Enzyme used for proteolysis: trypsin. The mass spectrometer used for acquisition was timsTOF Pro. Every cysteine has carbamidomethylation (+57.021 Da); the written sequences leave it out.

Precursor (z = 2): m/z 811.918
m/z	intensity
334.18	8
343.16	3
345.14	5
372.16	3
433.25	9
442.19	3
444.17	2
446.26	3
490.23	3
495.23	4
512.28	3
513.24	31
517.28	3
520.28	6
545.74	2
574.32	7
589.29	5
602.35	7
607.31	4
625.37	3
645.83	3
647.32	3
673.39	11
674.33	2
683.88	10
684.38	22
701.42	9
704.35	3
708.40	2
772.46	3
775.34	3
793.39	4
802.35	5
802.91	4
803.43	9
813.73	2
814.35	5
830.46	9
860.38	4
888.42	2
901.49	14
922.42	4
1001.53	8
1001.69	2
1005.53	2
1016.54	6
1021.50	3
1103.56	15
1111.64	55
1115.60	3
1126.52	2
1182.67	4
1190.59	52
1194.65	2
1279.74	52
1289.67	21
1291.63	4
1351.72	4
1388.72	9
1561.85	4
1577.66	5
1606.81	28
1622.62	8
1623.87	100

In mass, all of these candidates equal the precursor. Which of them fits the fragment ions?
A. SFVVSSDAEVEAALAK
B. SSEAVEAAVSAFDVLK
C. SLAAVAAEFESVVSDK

A, that is, SFVVSSDAEVEAALAK. Looking at matched b and y ions, we get 15 for A, 0 for B and 0 for C.

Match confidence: confident, 99%
Peak annotations: 602.35 y6; 701.42 y7 +V; 830.46 y8 +E; 901.49 y9 +A; 1016.54 y10 +D; 1103.56 y11 +S; 1190.59 y12 +S; 1289.67 y13 +V; 1388.72 y14 +V; 334.18 b3 +SFV; 433.25 b4 +V; 520.28 b5 +S; 607.31 b6 +S; 922.42 b9 +DAE; 1021.50 b10 +V; 684.38 y7-17; 589.29 b6-18; 802.91 parent-18^2